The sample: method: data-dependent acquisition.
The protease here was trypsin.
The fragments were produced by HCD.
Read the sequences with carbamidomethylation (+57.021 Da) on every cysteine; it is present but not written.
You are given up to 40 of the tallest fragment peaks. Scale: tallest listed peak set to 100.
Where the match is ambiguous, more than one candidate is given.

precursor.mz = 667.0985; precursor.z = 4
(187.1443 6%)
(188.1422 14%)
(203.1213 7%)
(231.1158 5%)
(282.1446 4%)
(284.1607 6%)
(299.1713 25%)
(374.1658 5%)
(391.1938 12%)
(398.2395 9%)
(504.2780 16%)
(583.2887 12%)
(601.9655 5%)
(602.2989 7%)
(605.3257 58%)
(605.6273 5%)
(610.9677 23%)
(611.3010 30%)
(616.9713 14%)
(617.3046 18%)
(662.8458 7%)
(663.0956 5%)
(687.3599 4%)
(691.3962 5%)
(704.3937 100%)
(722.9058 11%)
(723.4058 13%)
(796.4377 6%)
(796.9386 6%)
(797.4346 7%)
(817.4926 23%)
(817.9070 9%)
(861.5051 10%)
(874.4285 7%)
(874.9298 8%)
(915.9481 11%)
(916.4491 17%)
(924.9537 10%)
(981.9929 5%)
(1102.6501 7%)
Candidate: K[+42.0106]QVSDGVAHIHASFNNTIVTITDR, 35%
Precursor neutral mass: 2664.365 Da
Annotation: 704.3937 [y_6], 605.3257 [y_5], 299.1713 [b_2], 617.3046 [b_17 3+ M+1], 916.4491 [b_17-H2O 2+ M+1], 504.2780 [y_4], 616.9713 [b_17 3+], 391.1938 [y_3], 583.2887 [b_16 3+], 915.9481 [b_17-H2O 2+], 924.9537 [b_17 2+], 398.2395 [b_3], 874.9298 [b_16 2+ M+1], 874.4285 [b_16 2+], 662.8458 [parent-NH3 4+], 374.1658 [y_3-NH3], 663.0956 [parent-NH3 4+ M+1], 282.1446 [b_2-NH3]